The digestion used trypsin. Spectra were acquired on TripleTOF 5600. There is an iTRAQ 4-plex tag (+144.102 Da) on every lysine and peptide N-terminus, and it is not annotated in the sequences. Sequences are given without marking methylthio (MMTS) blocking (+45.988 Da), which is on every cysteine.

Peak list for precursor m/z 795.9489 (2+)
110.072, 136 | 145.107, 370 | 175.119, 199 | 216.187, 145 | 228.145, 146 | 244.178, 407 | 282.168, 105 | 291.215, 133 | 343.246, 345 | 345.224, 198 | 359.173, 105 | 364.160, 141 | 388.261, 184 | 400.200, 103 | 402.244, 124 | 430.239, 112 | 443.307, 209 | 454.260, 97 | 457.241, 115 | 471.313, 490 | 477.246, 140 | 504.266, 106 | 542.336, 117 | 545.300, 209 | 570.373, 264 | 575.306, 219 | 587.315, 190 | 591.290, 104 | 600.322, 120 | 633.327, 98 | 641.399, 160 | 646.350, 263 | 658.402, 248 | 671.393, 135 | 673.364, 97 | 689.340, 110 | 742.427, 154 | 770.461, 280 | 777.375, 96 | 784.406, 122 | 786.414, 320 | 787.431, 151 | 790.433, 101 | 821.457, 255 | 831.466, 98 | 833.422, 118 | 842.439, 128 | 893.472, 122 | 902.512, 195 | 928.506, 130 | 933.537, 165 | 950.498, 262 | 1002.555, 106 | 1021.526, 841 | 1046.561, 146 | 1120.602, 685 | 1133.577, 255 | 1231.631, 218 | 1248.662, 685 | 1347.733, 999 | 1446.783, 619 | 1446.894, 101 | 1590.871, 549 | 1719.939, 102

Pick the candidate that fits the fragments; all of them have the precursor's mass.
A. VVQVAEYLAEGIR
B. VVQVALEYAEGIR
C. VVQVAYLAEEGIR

The answer is A. Matched b and y ions per candidate: 15 for A, 13 for B and 13 for C.

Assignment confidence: 0.99
Ion assignments: 175.119 = y1, 216.187 = a1, 244.178 = b1, 343.246 = b2, 345.224 = y3, 443.307 = a3, 457.241 = y4-NH3, 471.313 = b3, 545.300 = y5, 570.373 = b4, 641.399 = b5, 770.461 = b6, 787.431 = precursor-NH3++, 821.457 = y7, 950.498 = y8, 1021.526 = y9, 1120.602 = y10, 1231.631 = y11-NH3, 1248.662 = y11, 1347.733 = y12